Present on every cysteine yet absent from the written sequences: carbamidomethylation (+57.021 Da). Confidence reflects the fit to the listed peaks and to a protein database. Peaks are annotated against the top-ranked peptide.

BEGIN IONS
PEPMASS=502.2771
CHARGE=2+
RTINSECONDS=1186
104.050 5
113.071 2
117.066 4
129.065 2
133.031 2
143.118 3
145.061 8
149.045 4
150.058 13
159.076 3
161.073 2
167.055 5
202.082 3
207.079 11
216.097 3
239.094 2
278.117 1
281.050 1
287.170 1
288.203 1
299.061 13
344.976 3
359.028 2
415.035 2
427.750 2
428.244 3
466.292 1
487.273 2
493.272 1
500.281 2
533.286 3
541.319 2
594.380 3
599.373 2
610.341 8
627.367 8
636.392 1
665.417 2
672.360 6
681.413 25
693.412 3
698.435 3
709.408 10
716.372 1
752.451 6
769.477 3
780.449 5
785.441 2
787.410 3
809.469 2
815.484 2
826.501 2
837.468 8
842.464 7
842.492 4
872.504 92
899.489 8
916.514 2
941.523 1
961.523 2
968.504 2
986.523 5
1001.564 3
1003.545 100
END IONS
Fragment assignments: 150.058 y1+ | 207.079 y2+ | 278.117 y3+ | 533.286 y5+ | 916.514 y9+ | 145.061 b2+ | 202.082 b3+ | 627.367 b6+ | 427.750 b9++ | 672.360 y6-NH3+ | 785.441 y7-NH3+ | 842.464 y8-NH3+ | 899.489 y9-NH3+ | 610.341 b6-NH3+ | 709.408 b7-NH3+ | 780.449 b8-NH3+ | 837.468 b9-NH3+ | 117.066 a2+ | 599.373 a6+ | 493.272 prec-H2O++ | 1003.545 prec+
Putative peptide: SGGIRRVAGM, probability 0.99
Modified residues: none
Formula: C40H74N16O12S
Monoisotopic mass: 1002.5393 Da
Matched intensity: 48%
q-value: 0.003
Precursor neutral mass: 1002.540 Da
Order taken from the database: I4-R5

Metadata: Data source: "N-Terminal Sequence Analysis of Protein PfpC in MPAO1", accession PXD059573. The sample comes from Pseudomonas aeruginosa PAO1. A Coomassie-stained gel band of the protein PfpC from Pseudomonas aeruginosa MPAO1 was digested in-gel and analysed by LC-MS/MS. The aim was to map its N-terminal sequence and detect its degradation. Recorded for this sample: strain: MPAO1; extract: in-gel protease digest. The peptides come from proteins digested with chymotrypsin. The mass spectrometer was Q Exactive HF.